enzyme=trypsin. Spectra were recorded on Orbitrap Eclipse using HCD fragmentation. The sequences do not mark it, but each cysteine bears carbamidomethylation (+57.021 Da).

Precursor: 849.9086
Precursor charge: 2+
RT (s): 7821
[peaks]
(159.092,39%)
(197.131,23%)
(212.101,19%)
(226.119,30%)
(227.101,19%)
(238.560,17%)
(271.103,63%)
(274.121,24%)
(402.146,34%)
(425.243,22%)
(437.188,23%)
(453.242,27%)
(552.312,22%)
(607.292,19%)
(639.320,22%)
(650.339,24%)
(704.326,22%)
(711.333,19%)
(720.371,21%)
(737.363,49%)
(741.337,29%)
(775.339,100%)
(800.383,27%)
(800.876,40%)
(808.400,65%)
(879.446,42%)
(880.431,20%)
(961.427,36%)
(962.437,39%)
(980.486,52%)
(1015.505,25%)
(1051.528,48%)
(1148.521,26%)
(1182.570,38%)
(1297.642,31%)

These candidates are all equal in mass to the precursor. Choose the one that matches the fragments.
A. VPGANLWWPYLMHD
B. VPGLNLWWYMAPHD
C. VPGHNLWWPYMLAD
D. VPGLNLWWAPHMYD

VPGANLWWPYLMHD, candidate A. b and y ions that find a matching peak: 7 for A, 3 for B, 2 for C and 2 for D.

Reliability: almost certain, 99%
Explained peaks:
  159.092 immonium W
  197.131 b(2)
  226.119 int. PGA
  271.103 y(2)
  402.146 y(3)
  552.312 b(6)
  720.371 b(7)-H2O
  775.339 y(6)
  800.383 y(13)++
  961.427 y(7)
  962.437 y(7) M+1